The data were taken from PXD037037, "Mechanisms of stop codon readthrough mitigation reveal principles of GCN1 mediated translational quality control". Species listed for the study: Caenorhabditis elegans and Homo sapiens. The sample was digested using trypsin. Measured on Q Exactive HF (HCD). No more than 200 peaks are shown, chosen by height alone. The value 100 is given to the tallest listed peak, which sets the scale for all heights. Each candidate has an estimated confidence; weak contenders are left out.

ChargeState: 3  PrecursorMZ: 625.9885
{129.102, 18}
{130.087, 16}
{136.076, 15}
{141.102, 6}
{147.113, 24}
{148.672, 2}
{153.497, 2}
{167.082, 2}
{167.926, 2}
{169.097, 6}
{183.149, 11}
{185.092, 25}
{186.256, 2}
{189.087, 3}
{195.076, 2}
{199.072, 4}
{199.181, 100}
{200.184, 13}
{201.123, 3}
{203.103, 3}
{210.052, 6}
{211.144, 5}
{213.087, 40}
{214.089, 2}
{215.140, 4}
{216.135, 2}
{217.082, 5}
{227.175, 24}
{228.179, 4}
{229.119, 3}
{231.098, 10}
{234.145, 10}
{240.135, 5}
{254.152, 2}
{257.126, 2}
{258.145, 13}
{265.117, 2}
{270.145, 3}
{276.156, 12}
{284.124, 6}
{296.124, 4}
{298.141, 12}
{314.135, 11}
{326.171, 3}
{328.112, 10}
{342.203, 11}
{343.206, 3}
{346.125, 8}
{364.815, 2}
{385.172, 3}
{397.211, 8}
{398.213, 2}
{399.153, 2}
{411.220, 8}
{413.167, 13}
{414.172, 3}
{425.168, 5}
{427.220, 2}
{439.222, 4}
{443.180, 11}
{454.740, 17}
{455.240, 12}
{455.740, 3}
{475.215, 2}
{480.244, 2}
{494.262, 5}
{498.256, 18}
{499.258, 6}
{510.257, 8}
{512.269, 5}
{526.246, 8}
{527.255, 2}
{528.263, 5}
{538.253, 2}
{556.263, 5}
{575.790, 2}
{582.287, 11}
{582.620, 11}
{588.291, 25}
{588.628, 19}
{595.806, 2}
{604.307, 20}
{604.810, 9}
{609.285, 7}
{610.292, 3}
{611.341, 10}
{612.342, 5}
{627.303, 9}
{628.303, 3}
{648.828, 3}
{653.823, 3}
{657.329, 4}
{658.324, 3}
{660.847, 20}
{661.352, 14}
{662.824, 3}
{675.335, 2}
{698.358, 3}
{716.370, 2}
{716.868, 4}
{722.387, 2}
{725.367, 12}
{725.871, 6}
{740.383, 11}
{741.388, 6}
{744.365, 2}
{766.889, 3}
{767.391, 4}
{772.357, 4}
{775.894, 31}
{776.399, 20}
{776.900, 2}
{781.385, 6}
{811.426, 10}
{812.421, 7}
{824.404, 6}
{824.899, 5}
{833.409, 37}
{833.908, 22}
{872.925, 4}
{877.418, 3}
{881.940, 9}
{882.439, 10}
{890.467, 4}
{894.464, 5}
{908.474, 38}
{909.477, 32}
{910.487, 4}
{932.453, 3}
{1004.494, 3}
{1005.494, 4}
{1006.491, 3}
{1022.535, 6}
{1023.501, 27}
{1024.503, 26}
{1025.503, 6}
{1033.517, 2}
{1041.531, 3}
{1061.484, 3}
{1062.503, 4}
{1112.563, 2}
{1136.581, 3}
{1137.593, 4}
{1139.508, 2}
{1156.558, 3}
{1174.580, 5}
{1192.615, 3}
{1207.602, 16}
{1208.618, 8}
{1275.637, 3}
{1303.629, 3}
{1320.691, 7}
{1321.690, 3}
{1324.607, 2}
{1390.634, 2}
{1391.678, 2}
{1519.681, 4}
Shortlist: {"LPDTELGQQIRDAYEK": "very strong, 99%"}
Formula: C81H130N22O29
Theoretical neutral mass: 1874.9374 Da
Mass error: +3.3 ppm
Bond coverage: 13 of 15
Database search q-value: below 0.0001
Protein: Eukaryotic translation initiation factor 5A-2 (iff-2, Q20751)
Protein positions: 119-134
Taxon: Caenorhabditis elegans
Observed mass: 1874.944 Da
Peak annotations: 147.113 is y1, 276.156 is y2, 439.222 is y3, 510.257 is y4, 781.385 is y6, 894.464 is y7, 1022.535 is y8, 1207.602 is y10, 604.307 is y10^2+, 1320.691 is y11, 660.847 is y11^2+, 725.367 is y12^2+, 775.894 is y13^2+, 833.409 is y14^2+, 881.940 is y15^2+, 588.291 is y15^3+, 211.144 is b2, 326.171 is b3, 427.220 is b4, 556.263 is b5, 129.102 is y1-H2O, 130.087 is y1-NH3, 258.145 is y2-H2O, 1005.494 is y8-NH3, 716.370 is y12-H2O^2+, 766.889 is y13-H2O^2+, 824.404 is y14-H2O^2+, 872.925 is y15-H2O^2+, 538.253 is b5-H2O, 675.335 is b12-NH3^2+, 183.149 is a2, 528.263 is a5, 296.124 is int. PDT-H2O, 314.135 is int. PDT, 328.112 is int. DTE-H2O, 346.125 is int. DTE, 443.180 is int. PDTE, 136.076 is immonium Y, 588.628 is y15^3+ isotope, 604.810 is y10^2+ isotope, 661.352 is y11^2+ isotope, 725.871 is y12^2+ isotope, 767.391 is y13-H2O^2+ isotope, 776.399 is y13^2+ isotope, 776.900 is y13^2+ 2nd isotope, 824.899 is y14-H2O^2+ isotope, 833.908 is y14^2+ isotope, 882.439 is y15^2+ isotope, 1006.491 is y8-NH3 isotope, 1321.690 is y11 isotope
Likely interfering peptide: IIDPAELTYSK/2 at m/z 625.34, with 227.175 is b2, 234.145 is y2, 342.203 is b3, 397.211 is y3, 498.256 is y4, 611.341 is y5, 740.383 is y6, 811.426 is y7, 908.474 is y8, 1023.501 is y9, 1136.581 is y10